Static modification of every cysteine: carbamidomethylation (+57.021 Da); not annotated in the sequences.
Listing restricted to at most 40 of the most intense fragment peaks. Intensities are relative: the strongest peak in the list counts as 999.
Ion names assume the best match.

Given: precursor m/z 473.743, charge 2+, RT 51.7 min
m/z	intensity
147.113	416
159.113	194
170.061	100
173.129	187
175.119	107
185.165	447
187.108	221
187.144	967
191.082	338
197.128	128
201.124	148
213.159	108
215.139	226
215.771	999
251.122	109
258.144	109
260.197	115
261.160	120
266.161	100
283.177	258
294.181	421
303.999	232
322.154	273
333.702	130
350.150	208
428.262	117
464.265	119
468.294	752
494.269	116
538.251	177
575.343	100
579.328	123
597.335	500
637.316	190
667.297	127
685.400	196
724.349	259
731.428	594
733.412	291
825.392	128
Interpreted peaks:
175.119 y1 +R
468.294 y4 +PVP
597.335 y5 +E
350.150 b2 +YW
579.328 y5-18
322.154 a2
Candidate peptides:
- YWEPVPR	0.95
Elemental formula: C46H63N11O11
Share of listed intensity explained: 19%
Bond coverage: 3 of 6
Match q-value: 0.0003
Order not shown by the fragments: Y1-W2, P4-P6
Probable co-eluting peptide: HKLDVTSVEDFK (3+, m/z 473.25): y1 147.113, b2 266.161, y2 294.181, b4 494.269, y4 538.251, y5 637.316, y6 724.349

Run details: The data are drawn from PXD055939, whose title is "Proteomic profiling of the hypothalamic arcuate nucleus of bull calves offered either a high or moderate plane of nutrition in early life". The material is from Bos taurus. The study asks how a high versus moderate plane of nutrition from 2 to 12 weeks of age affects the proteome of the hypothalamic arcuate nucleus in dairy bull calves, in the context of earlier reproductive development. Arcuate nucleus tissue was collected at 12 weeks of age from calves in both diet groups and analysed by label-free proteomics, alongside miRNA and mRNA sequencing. Conditions of this sample: material: hypothalamic arcuate nucleus. Peptides were generated by digestion with trypsin. Peptides were fragmented with HCD and the spectra were recorded on Q Exactive HF.